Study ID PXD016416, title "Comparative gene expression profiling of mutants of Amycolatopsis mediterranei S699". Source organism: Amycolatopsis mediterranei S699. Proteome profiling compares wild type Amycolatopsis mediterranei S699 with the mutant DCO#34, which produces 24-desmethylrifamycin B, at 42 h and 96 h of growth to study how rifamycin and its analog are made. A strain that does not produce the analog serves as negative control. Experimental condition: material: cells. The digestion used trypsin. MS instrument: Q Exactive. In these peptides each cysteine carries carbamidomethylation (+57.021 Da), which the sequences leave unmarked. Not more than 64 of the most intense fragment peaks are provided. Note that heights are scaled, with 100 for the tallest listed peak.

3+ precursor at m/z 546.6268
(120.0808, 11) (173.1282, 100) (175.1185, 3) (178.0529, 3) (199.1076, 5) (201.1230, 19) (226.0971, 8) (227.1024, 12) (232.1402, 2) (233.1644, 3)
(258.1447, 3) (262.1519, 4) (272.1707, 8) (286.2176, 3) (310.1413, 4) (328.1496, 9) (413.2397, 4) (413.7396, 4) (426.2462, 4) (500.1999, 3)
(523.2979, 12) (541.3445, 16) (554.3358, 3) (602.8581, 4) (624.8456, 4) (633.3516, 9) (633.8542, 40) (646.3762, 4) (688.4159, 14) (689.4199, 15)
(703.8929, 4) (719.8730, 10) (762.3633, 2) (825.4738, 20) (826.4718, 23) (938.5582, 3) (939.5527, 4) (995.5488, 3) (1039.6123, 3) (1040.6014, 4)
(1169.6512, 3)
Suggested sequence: SLGDPETIHFGLVPR 99%
Monoisotopic mass: 1636.8573 Da | Precursor error: +0.8 ppm | Matched intensity: 60% | Bonds covered: 10 of 14 | Order not fixed by the main ion series: S1-L2, P5-E6, G11-V13
Assignments: [(173.13, "a2+"), (825.47, "y7+"), (201.12, "b2+"), (541.34, "y5+"), (688.42, "y6+"), (227.10, "internal PE"), (120.08, "imm(F)"), (633.35, "y11++"), (328.15, "internal PET"), (272.17, "y2+"), (199.11, "internal PE-CO"), (413.24, "y7++"), (624.85, "y11-NH3++"), (310.14, "internal PET-H2O"), (938.56, "y8+"), (1039.61, "y9+"), (175.12, "y1+"), (258.14, "b3+")]